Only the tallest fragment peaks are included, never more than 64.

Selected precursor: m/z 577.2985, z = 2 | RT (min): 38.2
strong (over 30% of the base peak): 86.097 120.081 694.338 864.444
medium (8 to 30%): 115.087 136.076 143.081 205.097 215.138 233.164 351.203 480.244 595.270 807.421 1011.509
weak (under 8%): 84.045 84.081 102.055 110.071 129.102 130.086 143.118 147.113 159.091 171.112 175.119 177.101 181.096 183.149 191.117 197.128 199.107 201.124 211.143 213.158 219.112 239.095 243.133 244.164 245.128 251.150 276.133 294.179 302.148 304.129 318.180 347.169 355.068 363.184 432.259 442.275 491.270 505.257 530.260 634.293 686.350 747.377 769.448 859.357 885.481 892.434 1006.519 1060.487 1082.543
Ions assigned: 147.113 = y1 +K, 294.179 = y2 +F, 351.203 = y3 +G, 480.244 = y4 +E, 595.270 = y5 +D, 694.338 = y6 +V, 807.421 = y7 +L, 864.444 = y8 +G, 1011.509 = y9 +F, 1082.543 = y10 +A, 143.081 = b2 +AA, 347.169 = b4 +FG, 129.102 = y1-H2O, 130.086 = y1-NH3, 115.087 = a2, 143.118 = int GL-CO, 171.112 = int GL, 177.101 = int FG-CO, 191.117 = int AF-CO, 205.097 = int FG, 213.158 = int LV, 219.112 = int AF, 276.133 = int AFG, 318.180 = int FGL, 84.045 = Imm-E-H2O, 84.081 = Imm-K-NH3, 86.097 = Imm-L/I, 102.055 = Imm-E, 120.081 = Imm-F
Proposed sequence: AAFGLVDEGFK
Estimated probability: 99%
Calculated mass: 1152.5815 Da | Mass error: +0.8 ppm | Share of listed intensity explained: 78% | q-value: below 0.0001 | From protein: Succinate dehydrogenase [ubiquinone] flavoprotein subunit, mitochondrial (NEZAVI_LOCUS15166, A0A9P0HTJ2) | Protein positions: 72-82 | Neutral mass: 1152.582 Da | Order taken from the database: none

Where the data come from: The sample derives from Nezara viridula. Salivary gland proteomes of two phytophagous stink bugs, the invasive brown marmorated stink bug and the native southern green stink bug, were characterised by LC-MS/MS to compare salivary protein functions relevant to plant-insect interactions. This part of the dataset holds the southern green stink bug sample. The sample: material: salivary glands; sex and stage: mature female; extract: soluble protein extract, trypsin digest. The protease used was trypsin. Instrument of acquisition: Q Exactive Plus.